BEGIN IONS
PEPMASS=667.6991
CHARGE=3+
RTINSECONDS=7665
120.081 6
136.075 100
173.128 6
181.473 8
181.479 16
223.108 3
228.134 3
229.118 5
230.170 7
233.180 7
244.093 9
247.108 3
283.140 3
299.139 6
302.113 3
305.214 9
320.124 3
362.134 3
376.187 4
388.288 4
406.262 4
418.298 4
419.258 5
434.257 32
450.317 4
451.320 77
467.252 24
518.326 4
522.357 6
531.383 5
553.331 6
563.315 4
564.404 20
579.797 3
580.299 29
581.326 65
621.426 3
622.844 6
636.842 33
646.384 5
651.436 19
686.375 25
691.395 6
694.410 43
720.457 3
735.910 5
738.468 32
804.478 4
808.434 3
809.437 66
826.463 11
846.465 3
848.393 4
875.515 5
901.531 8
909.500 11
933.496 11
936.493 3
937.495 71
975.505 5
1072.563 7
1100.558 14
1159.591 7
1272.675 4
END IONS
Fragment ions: y1 = 451.320, y2 = 564.404, y3 = 651.436, y4 = 738.468, y5 = 901.531, b1 = 434.257, b2 = 581.326, b3 = 694.410, b4 = 809.437, b5 = 937.495, b6 = 1100.558, y4-H2O = 720.457, b2-H2O = 563.315, a1 = 406.262, a2 = 553.331, a5 = 909.500, a6 = 1072.563, internal-LD = 229.118, internal-DQ = 244.093, internal-FLD = 376.187, Imm-F = 120.081, Imm-Y = 136.075, intact tag = 305.214
Assignment: [TMTpro]-EFLDQYYSSIK[TMTpro]
Posterior probability: 80%
Alternatives: [TMTpro]-EFIDQYYSSIK[TMTpro] (prob. 20%)
I/L variants: identical fragment masses.
Precursor neutral mass: 2000.075 Da

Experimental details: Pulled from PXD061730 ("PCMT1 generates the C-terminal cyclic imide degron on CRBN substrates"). The study's record names Homo sapiens and Mus musculus. Recorded for this sample: run type: fraction series; material: hippocampus; tmt channels: wild type and Crbn knockout mice (4 each); fraction: 14. The digestion used trypsin. Instrument: Orbitrap Eclipse, HCD.